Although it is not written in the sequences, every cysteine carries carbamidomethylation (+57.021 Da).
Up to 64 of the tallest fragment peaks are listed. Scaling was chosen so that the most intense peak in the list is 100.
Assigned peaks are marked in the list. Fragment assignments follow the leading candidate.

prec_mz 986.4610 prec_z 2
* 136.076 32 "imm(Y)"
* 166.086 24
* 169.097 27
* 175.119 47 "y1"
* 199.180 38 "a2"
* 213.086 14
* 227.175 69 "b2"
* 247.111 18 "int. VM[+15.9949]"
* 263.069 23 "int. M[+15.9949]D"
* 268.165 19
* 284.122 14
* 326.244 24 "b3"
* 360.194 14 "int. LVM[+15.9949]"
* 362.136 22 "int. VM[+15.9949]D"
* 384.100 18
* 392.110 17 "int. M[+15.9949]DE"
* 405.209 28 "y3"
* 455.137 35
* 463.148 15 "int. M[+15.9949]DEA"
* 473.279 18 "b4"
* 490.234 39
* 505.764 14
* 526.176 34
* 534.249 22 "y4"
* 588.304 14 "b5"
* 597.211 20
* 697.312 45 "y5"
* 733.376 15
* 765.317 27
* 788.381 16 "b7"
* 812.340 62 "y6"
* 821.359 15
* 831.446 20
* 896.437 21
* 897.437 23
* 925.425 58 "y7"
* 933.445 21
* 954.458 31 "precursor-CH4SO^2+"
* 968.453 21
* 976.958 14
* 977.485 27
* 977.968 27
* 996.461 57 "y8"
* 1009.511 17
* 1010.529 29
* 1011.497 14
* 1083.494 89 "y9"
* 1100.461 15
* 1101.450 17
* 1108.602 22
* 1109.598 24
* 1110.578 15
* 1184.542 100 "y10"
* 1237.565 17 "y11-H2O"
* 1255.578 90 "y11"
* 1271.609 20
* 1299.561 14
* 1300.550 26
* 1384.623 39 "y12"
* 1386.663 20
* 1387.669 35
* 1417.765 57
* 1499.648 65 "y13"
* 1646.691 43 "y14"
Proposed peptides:
  LLVM[+15.9949]DEATSALDYETER: 0.99
Mods: oxidation on M4 | Monoisotopic mass: 1970.9143 Da | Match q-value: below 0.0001 | Order not fixed by the main ion series: T15-E16

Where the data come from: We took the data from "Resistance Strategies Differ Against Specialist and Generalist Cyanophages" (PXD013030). Experimental condition: organism: Synechococcus; treatment: uninfected. Proteins were subjected to digestion with trypsin. The mass spectrometer used was Q Exactive, with HCD as the fragmentation method.